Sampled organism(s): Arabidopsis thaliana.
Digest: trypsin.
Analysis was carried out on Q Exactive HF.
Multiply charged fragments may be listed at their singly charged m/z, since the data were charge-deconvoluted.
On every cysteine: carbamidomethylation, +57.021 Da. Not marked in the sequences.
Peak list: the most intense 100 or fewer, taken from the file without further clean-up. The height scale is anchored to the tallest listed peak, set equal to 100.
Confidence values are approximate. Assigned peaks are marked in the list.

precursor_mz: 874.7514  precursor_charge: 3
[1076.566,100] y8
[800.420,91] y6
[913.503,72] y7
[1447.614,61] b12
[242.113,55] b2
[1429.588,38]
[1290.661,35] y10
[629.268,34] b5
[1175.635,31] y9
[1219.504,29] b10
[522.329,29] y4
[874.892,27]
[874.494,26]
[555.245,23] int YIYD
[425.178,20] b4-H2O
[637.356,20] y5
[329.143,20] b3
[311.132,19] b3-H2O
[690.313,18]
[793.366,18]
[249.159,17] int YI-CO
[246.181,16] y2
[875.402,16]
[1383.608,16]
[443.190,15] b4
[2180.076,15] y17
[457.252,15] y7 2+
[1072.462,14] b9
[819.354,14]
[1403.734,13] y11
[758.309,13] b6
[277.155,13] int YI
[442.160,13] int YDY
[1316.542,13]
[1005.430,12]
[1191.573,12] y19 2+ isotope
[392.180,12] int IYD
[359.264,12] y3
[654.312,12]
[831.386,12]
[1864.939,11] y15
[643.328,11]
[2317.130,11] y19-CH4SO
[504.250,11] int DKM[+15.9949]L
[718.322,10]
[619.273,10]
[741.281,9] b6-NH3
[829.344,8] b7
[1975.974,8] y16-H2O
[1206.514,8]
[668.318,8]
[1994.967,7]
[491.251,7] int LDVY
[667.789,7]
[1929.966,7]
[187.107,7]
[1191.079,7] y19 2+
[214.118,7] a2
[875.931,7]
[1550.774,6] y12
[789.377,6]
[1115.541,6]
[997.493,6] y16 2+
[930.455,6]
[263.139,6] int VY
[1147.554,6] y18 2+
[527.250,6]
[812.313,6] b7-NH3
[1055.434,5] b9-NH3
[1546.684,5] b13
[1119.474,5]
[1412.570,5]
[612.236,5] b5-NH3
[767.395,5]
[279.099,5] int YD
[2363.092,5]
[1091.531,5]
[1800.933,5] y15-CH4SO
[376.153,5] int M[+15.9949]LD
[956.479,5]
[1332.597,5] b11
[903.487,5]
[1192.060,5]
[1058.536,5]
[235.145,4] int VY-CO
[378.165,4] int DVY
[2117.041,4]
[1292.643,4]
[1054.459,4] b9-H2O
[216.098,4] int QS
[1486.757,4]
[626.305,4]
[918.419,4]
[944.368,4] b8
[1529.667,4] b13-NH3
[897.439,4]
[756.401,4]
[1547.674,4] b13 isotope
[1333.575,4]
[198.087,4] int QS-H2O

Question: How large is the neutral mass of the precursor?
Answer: 2621.232 Da [(m/z − 1.00728) × 3].

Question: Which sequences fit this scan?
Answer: [+42.0106]-AQSNWEADKM[+15.9949]LDVYIYDYLVK - secure, 99%

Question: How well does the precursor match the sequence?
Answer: From the calculated m/z, 874.7526, an error of -1.4 ppm follows.

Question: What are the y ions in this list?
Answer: y2, y3, y4, y5, y6, y7, y8, y9, y10, y11, y12, y15, y16, y17, y18 and y19.